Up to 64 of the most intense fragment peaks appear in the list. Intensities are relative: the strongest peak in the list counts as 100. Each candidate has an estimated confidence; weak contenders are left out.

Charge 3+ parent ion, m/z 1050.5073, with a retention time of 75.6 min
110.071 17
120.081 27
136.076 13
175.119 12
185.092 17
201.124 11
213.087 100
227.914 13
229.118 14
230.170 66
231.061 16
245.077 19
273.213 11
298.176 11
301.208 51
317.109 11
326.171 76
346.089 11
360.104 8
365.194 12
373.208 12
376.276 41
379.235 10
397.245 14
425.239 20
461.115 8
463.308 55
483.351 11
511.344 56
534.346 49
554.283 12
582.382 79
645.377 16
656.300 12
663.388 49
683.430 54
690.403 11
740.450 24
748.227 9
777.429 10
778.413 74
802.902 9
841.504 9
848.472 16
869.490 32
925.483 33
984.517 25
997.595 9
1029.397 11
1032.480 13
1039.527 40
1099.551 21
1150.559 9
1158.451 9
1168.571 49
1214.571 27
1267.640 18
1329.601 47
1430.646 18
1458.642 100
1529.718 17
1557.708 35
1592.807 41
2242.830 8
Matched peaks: 376.276 -> y1; 463.308 -> y2; 534.346 -> y3; 663.388 -> y4; 778.413 -> y5; 925.483 -> y6; 1039.527 -> y7; 1168.571 -> y8; 1267.640 -> y9; 1592.807 -> y12; 301.208 -> b1; 511.344 -> b3; 582.382 -> b4; 683.430 -> b5; 740.450 -> b6; 869.490 -> b7; 984.517 -> b8; 1099.551 -> b9; 1214.571 -> b10; 1329.601 -> b11; 1458.642 -> b12; 1557.708 -> b13; 645.377 -> y4-H2O; 1150.559 -> y8-H2O; 273.213 -> a1; 483.351 -> a3; 841.504 -> a7; 1430.646 -> a12; 1529.718 -> a13; 185.092 -> int. PD-CO; 201.124 -> int. EV-CO; 213.087 -> int. PD; 229.118 -> int. EV; 231.061 -> int. DD; 245.077 -> int. ED; 326.171 -> int. EVP; 346.089 -> int. DDD; 360.104 -> int. EDD; 425.239 -> int. VPDL; 461.115 -> int. DDDD; 554.283 -> int. PDLVE; 120.081 -> F immonium; 230.170 -> cleaved tag
Candidate sequences: {"(tmt)-APLATGEDDDDEVPDLVENFDEASK(tmt)": "high"}
Mods: a TMT 6/10/11-plex tag on the N-terminus and a TMT 6/10/11-plex tag on K25; Theoretical neutral mass: 3148.4978 Da; Error: +0.7 ppm; Share of listed intensity explained: 86%; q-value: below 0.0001; Observed mass: 3148.500 Da

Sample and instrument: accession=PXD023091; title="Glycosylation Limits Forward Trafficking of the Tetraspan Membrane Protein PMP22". Organism: Homo sapiens. The sample: strain: HEK293; material: cell lysate; treatment: anti-myc co-immunoprecipitation (PMP22 bait); extract: anti-myc immunoprecipitate; method: TMT 6-plex, MudPIT LC-MS/MS. Digestion enzyme: trypsin. Fragmentation method: HCD.